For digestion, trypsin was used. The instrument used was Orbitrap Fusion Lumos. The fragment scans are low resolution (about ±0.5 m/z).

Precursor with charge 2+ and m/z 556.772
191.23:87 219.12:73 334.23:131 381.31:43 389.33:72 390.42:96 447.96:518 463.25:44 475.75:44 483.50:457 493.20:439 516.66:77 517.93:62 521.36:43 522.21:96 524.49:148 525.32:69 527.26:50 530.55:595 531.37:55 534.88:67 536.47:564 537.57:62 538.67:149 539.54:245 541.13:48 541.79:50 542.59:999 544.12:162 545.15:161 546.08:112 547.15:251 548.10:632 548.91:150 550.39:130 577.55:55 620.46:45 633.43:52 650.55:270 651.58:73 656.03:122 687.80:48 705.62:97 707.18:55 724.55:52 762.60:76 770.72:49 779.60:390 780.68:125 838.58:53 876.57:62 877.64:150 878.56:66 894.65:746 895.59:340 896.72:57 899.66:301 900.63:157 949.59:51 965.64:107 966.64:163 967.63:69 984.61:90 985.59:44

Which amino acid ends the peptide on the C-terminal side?
It is lysine (K).

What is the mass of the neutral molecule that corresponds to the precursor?
Multiplying (m/z − 1.00728) by 2 gives a neutral mass of 1111.529 Da.

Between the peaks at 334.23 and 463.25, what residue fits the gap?
Taking the difference yields 129.02, in agreement with glutamate (E), residue mass 129.04.

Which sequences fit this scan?
FADENFNKK (high, 99%)

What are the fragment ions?
389.33 [y3]; 536.47 [y4]; 650.55 [y5]; 779.60 [y6]; 390.42 [y6^2]; 894.65 [y7]; 447.96 [y7^2]; 965.64 [y8]; 483.50 [y8^2]; 334.23 [b3]; 463.25 [b4]; 724.55 [b6]; 838.58 [b7]; 966.64 [b8]; 633.43 [y5-NH3]; 762.60 [y6-NH3]; 876.57 [y7-H2O]; 877.64 [y7-NH3]; 949.59 [b8-NH3]; 191.23 [a2]; 548.10 [precursor-H2O^2]; 537.57 [y4 isotope]; 651.58 [y5 isotope]; 780.68 [y6 isotope]; 878.56 [y7-NH3 isotope]; 895.59 [y7 isotope]; 967.63 [b8 isotope]